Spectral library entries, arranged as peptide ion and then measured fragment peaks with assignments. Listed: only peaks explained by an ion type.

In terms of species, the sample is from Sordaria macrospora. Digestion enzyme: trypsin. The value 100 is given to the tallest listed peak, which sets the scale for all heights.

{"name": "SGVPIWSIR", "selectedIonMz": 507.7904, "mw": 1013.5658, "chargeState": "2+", "MZ": [86.0968,145.0611,159.0911,175.1191,183.1492,201.1225,211.1440,216.1343,244.1288,288.2030,358.2103,375.2340,386.2286,397.2213,561.3146,674.3989,771.4465], "RelativeIntensity": [12,6,4,9,55,3,22,2,9,1,1,10,20,3,91,24,100], "annotation": ["immonium L/I","b2","immonium W","y1","int(PI-CO)","int(SI)","int(PI)","a3","b3","y2","y3-NH3","y3","y6++","int(PIW)","y4","y5","y6"]}
Assignment confidence: confident, 99%

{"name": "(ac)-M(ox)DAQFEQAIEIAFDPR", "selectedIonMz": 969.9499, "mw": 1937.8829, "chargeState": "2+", "MZ": [175.1185,187.0712,190.0530,255.1460,272.1711,305.0798,315.1294,376.1175,387.1981,405.1767,476.2105,504.1732,534.2661,587.2471,605.3041,651.2450,718.3872,780.2858,847.4302,915.3826,960.5137,979.3790,1031.5488,1159.6143,1270.6321,1288.6442,1435.7310], "RelativeIntensity": [5,3,16,1,100,21,6,20,2,4,1,8,1,3,10,13,6,4,9,2,7,16,8,6,1,10,13], "annotation": ["y1","int(DA)","b1","y2-NH3","y2","b2","int(DAQ)","b3","y3","int(QFE)","int(AQFE)","b4","y4","b5-CH4SO","y5","b5","y6","b6","y7","b8-CH4SO","y8","b8","y9","y10","y11-H2O","y11","y12"]}
Assignment confidence: confident, 99%